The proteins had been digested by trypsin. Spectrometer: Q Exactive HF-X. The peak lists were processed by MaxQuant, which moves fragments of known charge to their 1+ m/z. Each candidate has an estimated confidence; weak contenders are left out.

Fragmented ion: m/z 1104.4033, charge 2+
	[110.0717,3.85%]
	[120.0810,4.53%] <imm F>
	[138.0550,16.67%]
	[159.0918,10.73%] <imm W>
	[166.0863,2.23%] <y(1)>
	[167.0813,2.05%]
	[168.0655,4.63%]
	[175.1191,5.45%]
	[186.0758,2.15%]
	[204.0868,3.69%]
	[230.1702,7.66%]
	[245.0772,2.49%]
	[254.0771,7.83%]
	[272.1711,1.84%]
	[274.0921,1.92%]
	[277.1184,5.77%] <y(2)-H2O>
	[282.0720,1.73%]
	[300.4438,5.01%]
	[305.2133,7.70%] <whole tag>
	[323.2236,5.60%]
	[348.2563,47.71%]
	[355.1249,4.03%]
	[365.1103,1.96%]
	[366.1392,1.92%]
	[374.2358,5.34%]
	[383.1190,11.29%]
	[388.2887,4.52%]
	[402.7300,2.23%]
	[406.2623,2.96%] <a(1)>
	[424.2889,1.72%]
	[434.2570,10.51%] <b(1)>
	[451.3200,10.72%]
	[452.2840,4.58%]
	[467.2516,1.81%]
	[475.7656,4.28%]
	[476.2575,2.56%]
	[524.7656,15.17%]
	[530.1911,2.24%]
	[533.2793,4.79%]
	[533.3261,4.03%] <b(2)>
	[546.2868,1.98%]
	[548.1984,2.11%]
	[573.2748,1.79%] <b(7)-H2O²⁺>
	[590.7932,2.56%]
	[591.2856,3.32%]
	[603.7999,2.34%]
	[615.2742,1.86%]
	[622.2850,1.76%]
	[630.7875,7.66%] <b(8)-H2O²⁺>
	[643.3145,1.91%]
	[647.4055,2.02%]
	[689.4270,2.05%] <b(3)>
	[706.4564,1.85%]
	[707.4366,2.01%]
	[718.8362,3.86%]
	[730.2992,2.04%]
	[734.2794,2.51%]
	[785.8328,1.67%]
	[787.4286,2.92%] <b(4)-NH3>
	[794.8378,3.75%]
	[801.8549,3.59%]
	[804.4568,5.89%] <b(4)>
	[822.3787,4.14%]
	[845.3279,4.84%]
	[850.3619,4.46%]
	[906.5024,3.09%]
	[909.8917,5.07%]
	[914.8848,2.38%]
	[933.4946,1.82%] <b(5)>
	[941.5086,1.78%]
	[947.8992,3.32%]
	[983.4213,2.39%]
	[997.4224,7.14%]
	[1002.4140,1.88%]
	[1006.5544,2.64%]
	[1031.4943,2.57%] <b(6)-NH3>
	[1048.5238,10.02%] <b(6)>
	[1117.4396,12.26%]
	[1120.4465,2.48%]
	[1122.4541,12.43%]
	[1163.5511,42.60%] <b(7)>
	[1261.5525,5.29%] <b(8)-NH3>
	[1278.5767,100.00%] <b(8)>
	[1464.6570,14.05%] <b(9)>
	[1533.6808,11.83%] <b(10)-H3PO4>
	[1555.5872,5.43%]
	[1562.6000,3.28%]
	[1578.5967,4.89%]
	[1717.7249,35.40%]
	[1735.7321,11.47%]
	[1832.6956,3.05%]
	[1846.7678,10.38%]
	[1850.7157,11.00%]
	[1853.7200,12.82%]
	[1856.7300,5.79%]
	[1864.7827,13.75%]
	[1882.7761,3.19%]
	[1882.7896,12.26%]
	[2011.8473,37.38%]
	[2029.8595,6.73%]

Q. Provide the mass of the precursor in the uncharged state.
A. It is 2206.792 Da, since (m/z − 1.00728) × 2 gives that value.

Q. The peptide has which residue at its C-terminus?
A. Phenylalanine (F)

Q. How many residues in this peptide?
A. The peptide has 14 residues.

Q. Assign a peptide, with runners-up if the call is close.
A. [+304.2071]-EVRDEDDDWS[+79.9663]S[+79.9663]DEF
Match probability: 0.99
Runners-up: none in contention

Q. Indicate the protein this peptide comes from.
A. DNA-directed RNA polymerase II subunit GRINL1A (POLR2M, P0CAP2), residues 355 to 368.

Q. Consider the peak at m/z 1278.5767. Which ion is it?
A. At m/z 1278.5767 the ion is b(8), which denotes the first 8 residues (EVRDEDDD), charge 1+.